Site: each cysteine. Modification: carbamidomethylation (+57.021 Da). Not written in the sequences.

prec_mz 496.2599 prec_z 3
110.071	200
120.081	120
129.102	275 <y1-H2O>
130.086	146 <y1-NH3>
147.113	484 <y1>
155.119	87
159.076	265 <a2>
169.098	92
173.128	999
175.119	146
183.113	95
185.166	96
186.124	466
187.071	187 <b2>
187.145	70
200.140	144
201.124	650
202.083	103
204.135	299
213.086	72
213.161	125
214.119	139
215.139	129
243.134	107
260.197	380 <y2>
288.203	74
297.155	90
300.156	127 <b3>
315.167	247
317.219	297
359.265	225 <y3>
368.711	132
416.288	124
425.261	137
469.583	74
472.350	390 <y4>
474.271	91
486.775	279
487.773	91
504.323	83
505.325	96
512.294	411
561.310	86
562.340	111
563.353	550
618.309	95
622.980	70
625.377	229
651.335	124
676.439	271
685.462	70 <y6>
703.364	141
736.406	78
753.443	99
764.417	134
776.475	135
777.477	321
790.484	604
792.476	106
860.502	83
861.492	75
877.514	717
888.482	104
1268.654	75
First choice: DALEEEDNVLVLK, 99%
Elemental formula: C64H107N15O25
Precursor mass error: +1.1 ppm
Matched intensity: 19%
Bond coverage: 7 of 12
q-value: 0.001
Taxon: Mus musculus
Precursor neutral mass: 1485.758 Da
Specificity: one end was not made by the enzyme
Residues the ladder does not order: D1-A2, E4-D7, N8-V9

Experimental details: Sample from Mus musculus. Recorded for this sample: material: primary myoblasts; genotype: floxed control (Tnf flox); time: 2 days differentiation; extract: nuclear protein fraction. The digestion used trypsin. Instrument: Orbitrap Exploris 480, HCD.